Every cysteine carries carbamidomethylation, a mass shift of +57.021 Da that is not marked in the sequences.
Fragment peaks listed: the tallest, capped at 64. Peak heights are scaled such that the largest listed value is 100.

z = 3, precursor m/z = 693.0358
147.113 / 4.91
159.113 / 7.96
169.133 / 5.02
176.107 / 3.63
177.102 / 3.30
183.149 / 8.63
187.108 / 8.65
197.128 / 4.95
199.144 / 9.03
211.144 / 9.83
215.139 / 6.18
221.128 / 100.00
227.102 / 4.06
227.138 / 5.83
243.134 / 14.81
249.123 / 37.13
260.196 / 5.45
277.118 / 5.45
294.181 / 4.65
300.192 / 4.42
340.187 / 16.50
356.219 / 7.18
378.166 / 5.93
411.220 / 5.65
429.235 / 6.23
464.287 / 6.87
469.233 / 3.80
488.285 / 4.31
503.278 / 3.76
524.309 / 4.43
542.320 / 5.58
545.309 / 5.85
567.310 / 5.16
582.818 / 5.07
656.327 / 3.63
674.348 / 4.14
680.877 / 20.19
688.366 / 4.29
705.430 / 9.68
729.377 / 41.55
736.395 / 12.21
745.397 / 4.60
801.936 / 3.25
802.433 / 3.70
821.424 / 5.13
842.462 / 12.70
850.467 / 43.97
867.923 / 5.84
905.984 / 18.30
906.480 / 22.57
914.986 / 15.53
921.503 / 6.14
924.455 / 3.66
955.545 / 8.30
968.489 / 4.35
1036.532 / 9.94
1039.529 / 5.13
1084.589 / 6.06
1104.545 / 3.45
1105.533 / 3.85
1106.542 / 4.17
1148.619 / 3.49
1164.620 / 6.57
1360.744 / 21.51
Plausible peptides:
1) TFEPLEPVKDTDIQGFLK 0.99
Modified residues: none
Error: +3.7 ppm
Intensity explained: 69%
Bond coverage: 12 of 17
Protein: Nuclear pore complex protein Nup93 (NUP93, Q8N1F7)
Residues: 86-103
Species: Homo sapiens
Interpreted peaks:
  147.113 y1
  169.133 internal-PV-28
  183.149 internal-PL-28
  197.128 internal-PV
  211.144 internal-PL
  215.139 internal-LE-28
  221.128 a2
  227.102 internal-EP
  243.134 internal-LE
  249.123 b2
  260.196 y2
  277.118 internal-FE
  340.187 internal-EPL
  378.166 b3
  464.287 y4
  469.233 internal-EPLE
  567.310 y15^3+
  582.818 y10^2+
  656.327 internal-PVKDTD
  680.877 y12^2+
  705.430 y6
  736.395 y13-18^2+
  745.397 y13^2+
  801.936 y14^2+
  802.433 y14^2+ iso1
  850.467 y15^2+
  905.984 y16-18^2+
  906.480 y16-17^2+
  914.986 y16^2+
  921.503 y8
  1036.532 y9
  1164.620 y10
  1360.744 y12

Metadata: Sample source (organism): Homo sapiens. Sample details: material: peripheral blood mononuclear cell nuclear extract; treatment: none (nuclear proteome); extract: nuclear extract, FASP digest; method: label-free, SAX fractionation; fraction: SAX pH 3. Fragmentation was done with HCD.